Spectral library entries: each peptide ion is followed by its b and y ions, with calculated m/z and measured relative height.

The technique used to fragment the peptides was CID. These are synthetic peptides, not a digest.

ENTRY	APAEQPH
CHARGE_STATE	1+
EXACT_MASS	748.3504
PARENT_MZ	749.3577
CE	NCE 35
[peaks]
240.134	0.040 <b3>
253.130	0.240 <y2>
369.177	0.070 <b4>
381.188	0.060 <y3>
497.235	1.000 <b5>
510.231	0.290 <y4>
581.268	0.260 <y5>
594.288	0.080 <b6>
678.321	0.070 <y6>

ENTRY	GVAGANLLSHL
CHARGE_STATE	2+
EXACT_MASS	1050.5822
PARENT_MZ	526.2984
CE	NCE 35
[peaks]
157.097	0.040 <b2>
228.134	0.070 <b3>
269.161	0.080 <y2>
285.156	0.030 <b4>
356.193	0.340 <y3>
384.224	0.010 <y7^2>
448.253	1.000 <y9^2>
460.751	0.600 <b10^2>
469.277	0.340 <y4>
470.236	0.090 <b6>
497.788	0.020 <y10^2>
582.361	0.130 <y5>
583.320	0.140 <b7>
696.404	0.400 <y6>
767.441	0.120 <y7>
783.436	0.060 <b9>
824.462	0.370 <y8>
895.500	0.410 <y9>
920.495	0.080 <b10>

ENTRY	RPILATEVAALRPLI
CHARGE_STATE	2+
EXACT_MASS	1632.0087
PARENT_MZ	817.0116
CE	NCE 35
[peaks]
342.239	0.094 <y3>
367.245	0.031 <b3>
426.787	0.031 <y8^2>
440.766	0.094 <b8^2>
476.285	0.078 <b9^2>
480.329	0.031 <b4>
498.340	0.062 <y4>
511.803	0.031 <b10^2>
551.366	0.047 <b5>
577.351	0.031 <y11^2>
611.424	0.094 <y5>
633.893	0.078 <y12^2>
646.396	1.000 <b12^2>
652.414	0.328 <b6>
682.461	0.078 <y6>
694.922	0.250 <b13^2>
738.961	0.078 <y14^2>
751.464	0.547 <b14^2>
753.498	0.219 <y7>
781.457	0.297 <b7>
852.567	0.281 <y8>
880.525	0.062 <b8>
951.562	0.078 <b9>
981.609	0.062 <y9>
1022.599	0.172 <b10>
1082.657	0.078 <y10>
1135.683	0.172 <b11>
1153.694	0.141 <y11>
1266.778	0.094 <y12>
1379.862	0.047 <y13>
1476.915	0.266 <y14>

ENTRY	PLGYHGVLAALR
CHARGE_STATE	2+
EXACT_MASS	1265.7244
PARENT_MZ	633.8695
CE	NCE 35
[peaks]
211.144	0.050 <b2>
268.166	0.150 <b3>
288.203	0.030 <y2>
359.240	0.060 <y3>
419.235	0.220 <b8^2>
430.277	0.130 <y4>
431.229	0.130 <b4>
490.272	0.010 <b10^2>
500.290	0.060 <y9^2>
528.801	0.590 <y10^2>
543.361	0.260 <y5>
568.288	0.300 <b5>
585.343	0.480 <y11^2>
625.309	0.360 <b6>
642.430	0.120 <y6>
699.451	1.000 <y7>
724.378	0.110 <b7>
836.510	0.810 <y8>
837.462	0.440 <b8>
908.499	0.050 <b9>
979.536	0.060 <b10>
999.573	0.090 <y9>
1056.595	0.280 <y10>
1092.620	0.080 <b11>
1169.679	0.020 <y11>